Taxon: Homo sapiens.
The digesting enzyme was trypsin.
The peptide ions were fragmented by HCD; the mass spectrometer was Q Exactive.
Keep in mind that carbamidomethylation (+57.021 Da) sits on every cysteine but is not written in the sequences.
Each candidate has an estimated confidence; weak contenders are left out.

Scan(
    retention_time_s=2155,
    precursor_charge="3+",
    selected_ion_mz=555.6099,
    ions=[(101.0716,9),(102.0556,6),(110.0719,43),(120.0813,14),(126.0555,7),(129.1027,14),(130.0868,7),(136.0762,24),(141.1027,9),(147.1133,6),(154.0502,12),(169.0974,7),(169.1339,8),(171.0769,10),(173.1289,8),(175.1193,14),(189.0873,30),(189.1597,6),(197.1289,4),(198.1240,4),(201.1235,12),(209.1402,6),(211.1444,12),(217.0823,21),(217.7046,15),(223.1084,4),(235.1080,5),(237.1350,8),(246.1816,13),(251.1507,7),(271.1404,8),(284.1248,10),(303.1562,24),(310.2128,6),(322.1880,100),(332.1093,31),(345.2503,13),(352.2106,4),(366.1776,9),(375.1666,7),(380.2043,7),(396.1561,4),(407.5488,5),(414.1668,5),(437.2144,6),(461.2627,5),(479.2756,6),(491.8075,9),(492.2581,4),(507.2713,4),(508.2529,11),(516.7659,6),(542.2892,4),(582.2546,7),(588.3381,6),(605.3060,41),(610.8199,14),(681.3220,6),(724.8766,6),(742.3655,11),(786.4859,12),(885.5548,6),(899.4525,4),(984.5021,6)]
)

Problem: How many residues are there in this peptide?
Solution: Residues: 13.

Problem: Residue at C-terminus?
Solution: Arginine (R)

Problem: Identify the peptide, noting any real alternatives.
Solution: SEDIHVK[+114.0429]HPADFR
Match confidence: secure, 99%

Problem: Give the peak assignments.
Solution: E immonium (102.0556), H immonium (110.0719), F immonium (120.0813), internal PA-CO (141.1027), internal PA (169.0974), y1 (175.1193), a2 (189.0873), internal HV-CO (209.1402), b2 (217.0823), internal HV (237.1350), internal IH (251.1507), internal PAD (284.1248), y5 2+ (303.1562), y2 (322.1880), b3 (332.1093), internal K[+114.0429]H-CO (352.2106), internal DIH (366.1776), internal K[+114.0429]H (380.2043), y3 (437.2144), internal HVK[+114.0429] (479.2756), y4 (508.2529), y8 2+ (542.2892), b5 (582.2546), y5 (605.3060), y9 2+ (610.8199), b6 (681.3220), y11 2+ (724.8766), y6 (742.3655), y7 (984.5021)